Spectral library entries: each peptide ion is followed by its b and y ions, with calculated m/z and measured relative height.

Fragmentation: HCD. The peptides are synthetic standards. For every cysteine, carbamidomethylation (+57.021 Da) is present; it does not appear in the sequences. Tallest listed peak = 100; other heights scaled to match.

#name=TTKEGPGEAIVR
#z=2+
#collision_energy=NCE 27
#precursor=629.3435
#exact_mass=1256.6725
Peak m/z	Abund	Ion
175.119	6	y1
203.103	8	b2
274.187	3	y2
331.198	12	b3
387.271	2	y3
458.309	9	y4
460.240	39	b4
517.262	15	b5
528.296	100	y10²⁺
578.820	17	y11²⁺
587.351	2	y5
644.373	3	y6
741.425	43	y7
798.447	99	y8
800.378	2	b8
871.416	2	b9
927.489	86	y9
984.500	3	b10
1055.584	17	y10
1083.568	3	b11

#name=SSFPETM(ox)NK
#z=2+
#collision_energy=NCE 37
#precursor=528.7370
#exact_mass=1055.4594
Peak m/z	Abund	Ion
147.113	8	y1
175.071	20	b2
261.156	17	y2
368.171	100	y6²⁺
408.191	15	y3
441.705	6	y7²⁺
509.239	44	y4
638.281	31	y5
735.334	88	y6
882.403	4	y7

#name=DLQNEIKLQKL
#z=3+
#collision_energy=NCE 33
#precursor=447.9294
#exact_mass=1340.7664
Peak m/z	Abund	Ion
132.102	31	y1
229.118	54	b2
260.197	100	y2
315.221	15	y5²⁺
357.177	23	b3
371.763	15	y6²⁺
388.255	23	y3
493.306	46	y8²⁺
501.340	31	y4
557.335	23	y9²⁺
629.434	38	y5
742.519	23	y6
871.561	8	y7

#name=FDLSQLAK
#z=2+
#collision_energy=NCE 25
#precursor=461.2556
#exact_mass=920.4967
Peak m/z	Abund	Ion
147.113	6	y1
218.150	8	y2
263.103	55	b2
330.208	4	y6²⁺
331.234	5	y3
376.187	5	b3
459.293	7	y4
463.219	1	b4
546.325	49	y5
659.409	100	y6
774.436	62	y7

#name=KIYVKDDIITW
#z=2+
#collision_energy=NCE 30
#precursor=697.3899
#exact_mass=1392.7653
Peak m/z	Abund	Ion
205.097	39	y1
242.186	8	b2
306.145	100	y2
405.250	6	b3
488.279	10	b8²⁺
504.318	15	b4
544.821	6	b9²⁺
595.345	8	b10²⁺
862.467	13	b7
890.462	6	y7
975.551	29	b8
989.530	5	y8
1088.635	53	b9
1152.594	16	y9
1189.683	10	b10

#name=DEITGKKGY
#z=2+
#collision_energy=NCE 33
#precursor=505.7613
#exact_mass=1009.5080
Peak m/z	Abund	Ion
182.081	8	y1
239.103	7	y2
245.077	100	b2
327.184	10	y6²⁺
358.161	9	b3
367.198	33	y3
383.727	27	y7²⁺
448.248	6	y8²⁺
459.209	6	b4
495.293	7	y4
552.314	39	y5
653.362	94	y6
766.446	33	y7
772.420	3	b7
829.441	3	b8

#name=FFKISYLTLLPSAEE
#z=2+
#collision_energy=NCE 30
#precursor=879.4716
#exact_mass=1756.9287
Peak m/z	Abund	Ion
148.060	5	y1
277.103	5	y2
295.144	1	b2
348.140	6	y3
423.239	3	b3
435.172	4	y4
500.779	1	b8²⁺
532.225	100	y5
536.323	8	b4
557.321	1	b9²⁺
623.355	3	b5
645.309	17	y6
786.419	3	b6
899.503	8	b7
1000.550	7	b8
1113.634	12	b9
1226.718	14	b10

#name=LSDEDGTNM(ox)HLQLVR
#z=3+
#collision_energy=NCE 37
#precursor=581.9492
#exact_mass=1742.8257
Peak m/z	Abund	Ion
175.119	85	y1
201.123	45	b2
274.187	33	y2
316.150	5	b3
383.240	21	y6²⁺
387.271	50	y3
456.758	8	y7²⁺
513.779	11	y8²⁺
515.330	100	y4
564.303	12	y9²⁺
592.814	34	y10²⁺
628.414	100	y5
650.327	19	y11²⁺
714.849	10	y12²⁺
765.473	85	y6
772.362	11	y13²⁺
815.878	14	y14²⁺
912.508	13	y7
1026.551	13	y8
1127.599	4	y9
1184.620	9	y10
1299.647	7	y11

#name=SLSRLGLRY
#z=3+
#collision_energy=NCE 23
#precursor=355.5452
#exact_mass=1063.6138
Peak m/z	Abund	Ion
201.123	4	b2
432.756	100	y7²⁺
489.298	15	y8²⁺
508.288	1	y4

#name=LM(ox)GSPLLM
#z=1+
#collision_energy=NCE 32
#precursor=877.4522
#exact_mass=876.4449
Peak m/z	Abund	Ion
261.127	31	b2
263.142	31	y2
318.148	11	b3
405.180	31	b4
473.279	100	y4
502.233	19	b5
615.317	47	b6
728.401	11	b7

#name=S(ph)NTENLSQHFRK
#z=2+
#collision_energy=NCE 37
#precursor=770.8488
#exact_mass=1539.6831
Peak m/z	Abund	Ion
147.113	11	y1
303.214	14	y2
450.282	35	y3
458.262	9	y7²⁺
515.283	8	y8²⁺
587.341	40	y4
630.328	12	y10²⁺
687.350	11	y11²⁺
715.400	25	y5
802.432	100	y6
915.516	36	y7
1029.559	62	y8
1158.601	32	y9
1259.649	11	y10

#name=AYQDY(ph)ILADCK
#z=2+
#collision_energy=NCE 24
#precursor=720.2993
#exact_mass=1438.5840
Peak m/z	Abund	Ion
147.113	12	y1
235.108	22	b2
307.143	33	y2
363.166	18	b3
422.170	32	y3
478.193	7	b4
493.208	52	y4
603.249	100	y9²⁺
606.292	35	y5
684.781	22	y10²⁺
719.376	20	y6
721.223	12	b5
834.307	14	b6
947.391	14	b7
962.405	17	y7
1018.428	8	b8
1077.432	59	y8
1133.455	4	b9
1205.491	8	y9
1293.486	3	b10